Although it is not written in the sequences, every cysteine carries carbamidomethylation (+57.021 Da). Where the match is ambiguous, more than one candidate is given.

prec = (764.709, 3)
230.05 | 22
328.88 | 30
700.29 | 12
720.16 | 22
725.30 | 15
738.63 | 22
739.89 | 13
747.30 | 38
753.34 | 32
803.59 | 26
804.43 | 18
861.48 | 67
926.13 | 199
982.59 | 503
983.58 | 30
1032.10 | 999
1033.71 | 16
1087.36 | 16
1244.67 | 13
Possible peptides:
* TQVLEDGAYASEGSLYFKGEK: probable, 90%
PTMs: none
Chemical formula: C102H154N24O36
Explained intensity: 88%
Bonds covered: 5 of 20
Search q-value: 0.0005
Source protein: UDP-N-acetylmuramoylalanine--D-glutamate ligase (murD, A0A2T5IR27)
Residues: 248-268
Species: Trichococcus patagoniensis
Precursor neutral mass: 2291.105 Da
Ion assignments: 1032.10 -> y19^2; 982.59 -> y18^2; 926.13 -> y17^2; 861.48 -> y16^2; 753.34 -> y6-H2O; 230.05 -> b2; 1244.67 -> y11

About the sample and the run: Species of origin: Trichococcus patagoniensis. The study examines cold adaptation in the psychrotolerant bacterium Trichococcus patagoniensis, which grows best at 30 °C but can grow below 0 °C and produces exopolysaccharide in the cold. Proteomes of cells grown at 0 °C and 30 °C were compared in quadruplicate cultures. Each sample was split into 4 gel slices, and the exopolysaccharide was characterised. Experimental condition: strain: DSM 18806T; material: cells; treatment: growth at 30 °C; extract: French press lysate, in-gel tryptic digest; fraction: gel slice b. Digestion was done with trypsin. For these measurements the instrument was LTQ Orbitrap and fragmentation was done by CID. Low-resolution MS/MS; allow 0.5 m/z on fragment masses.